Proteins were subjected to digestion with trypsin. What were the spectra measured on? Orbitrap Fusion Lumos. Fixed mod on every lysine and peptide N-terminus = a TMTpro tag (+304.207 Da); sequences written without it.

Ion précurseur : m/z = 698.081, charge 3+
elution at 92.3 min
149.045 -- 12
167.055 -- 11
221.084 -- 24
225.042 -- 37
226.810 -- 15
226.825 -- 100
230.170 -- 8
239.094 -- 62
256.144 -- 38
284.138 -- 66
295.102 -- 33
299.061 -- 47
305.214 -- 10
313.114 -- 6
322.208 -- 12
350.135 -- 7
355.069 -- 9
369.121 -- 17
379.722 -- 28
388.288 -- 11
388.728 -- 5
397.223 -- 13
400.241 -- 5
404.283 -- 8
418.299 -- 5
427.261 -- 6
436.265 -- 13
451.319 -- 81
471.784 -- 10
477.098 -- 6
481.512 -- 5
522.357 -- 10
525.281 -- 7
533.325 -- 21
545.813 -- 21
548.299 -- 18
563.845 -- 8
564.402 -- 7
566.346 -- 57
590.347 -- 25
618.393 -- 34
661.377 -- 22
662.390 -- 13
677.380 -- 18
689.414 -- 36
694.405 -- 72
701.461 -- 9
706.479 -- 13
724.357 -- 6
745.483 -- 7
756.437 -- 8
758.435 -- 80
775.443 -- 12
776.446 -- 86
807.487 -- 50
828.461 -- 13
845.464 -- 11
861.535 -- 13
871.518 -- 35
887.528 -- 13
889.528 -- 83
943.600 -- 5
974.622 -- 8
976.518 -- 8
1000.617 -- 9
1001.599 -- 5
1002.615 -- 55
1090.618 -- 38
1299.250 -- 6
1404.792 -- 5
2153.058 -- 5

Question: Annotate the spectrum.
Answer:
451.319  y1
566.346  y2
694.405  y3
807.487  y4
1090.618  y6
545.813  y6(2+)
418.299  b1
533.325  b2
590.347  b3
689.414  b4
776.446  b5
889.528  b6
1002.615  b7
677.380  y3-NH3
758.435  b5-H2O
871.518  b6-H2O
861.535  a6
974.622  a7
256.144  internal-PW-CO
284.138  internal-PW
397.223  internal-LPW
525.281  internal-PWLQ
305.214  tag ion

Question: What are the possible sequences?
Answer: LDGVSLLPWLQDK (confident, 99%)

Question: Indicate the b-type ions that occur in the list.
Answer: b1, b2, b3, b4, b5, b6 and b7.